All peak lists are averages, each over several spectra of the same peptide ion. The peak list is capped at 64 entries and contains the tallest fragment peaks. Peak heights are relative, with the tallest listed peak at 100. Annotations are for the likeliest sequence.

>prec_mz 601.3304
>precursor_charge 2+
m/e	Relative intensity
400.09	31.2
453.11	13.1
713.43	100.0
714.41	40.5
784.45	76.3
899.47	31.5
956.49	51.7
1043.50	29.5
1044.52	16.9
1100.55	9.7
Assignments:
ion	m/z
y(7)	713.43
y(8)	784.45
y(9)	899.47
y(10)	956.49
y(11)	1043.50
y(12)	1100.55
b(5)-H2O	400.09
y(7) isotope	714.41
y(11) isotope	1044.52
Ranking:
1. TGSGDAIVAAAIR - 99%
Mods: none | Elemental formula: C50H88N16O18 | Cleavages seen: 6 of 12 | Order not shown by the fragments: I7-R13

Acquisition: In terms of species, the sample is from Zea mays. The data were collected using HCD fragmentation. The fragment scans are low resolution (about ±0.5 m/z).